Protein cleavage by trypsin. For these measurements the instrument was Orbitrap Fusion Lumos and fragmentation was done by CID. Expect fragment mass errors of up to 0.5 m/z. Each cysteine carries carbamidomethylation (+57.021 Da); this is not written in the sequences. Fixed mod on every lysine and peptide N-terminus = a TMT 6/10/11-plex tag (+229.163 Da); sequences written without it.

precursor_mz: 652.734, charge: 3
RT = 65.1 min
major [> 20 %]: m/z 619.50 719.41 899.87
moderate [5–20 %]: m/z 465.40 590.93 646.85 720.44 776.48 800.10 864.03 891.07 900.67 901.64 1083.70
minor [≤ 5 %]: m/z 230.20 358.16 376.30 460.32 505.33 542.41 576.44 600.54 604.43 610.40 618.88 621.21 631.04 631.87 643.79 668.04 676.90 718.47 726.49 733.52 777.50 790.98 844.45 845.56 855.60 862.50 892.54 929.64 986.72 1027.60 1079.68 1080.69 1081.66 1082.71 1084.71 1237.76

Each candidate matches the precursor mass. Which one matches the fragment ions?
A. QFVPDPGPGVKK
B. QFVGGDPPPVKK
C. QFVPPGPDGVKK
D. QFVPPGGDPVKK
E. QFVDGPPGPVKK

Chosen: E (QFVDGPPGPVKK). Counting the matched b and y ions gives 10 for A, 14 for B, 10 for C, 13 for D and 20 for E.

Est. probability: 0.99
Peak labels:
mz,ion
619.50,y8^2
719.41,b4
800.10,y11^2
590.93,y7^2
776.48,b5
1083.70,y6
720.44,b4 isotope
646.85,precursor-H2O^3
465.40,y4^2
542.41,y6^2
358.16,b1
505.33,b2
604.43,b3
676.90,y9^2
726.49,y10^2
376.30,y1
929.64,y4
986.72,y5
1027.60,b8
1084.71,y6 isotope
777.50,b5 isotope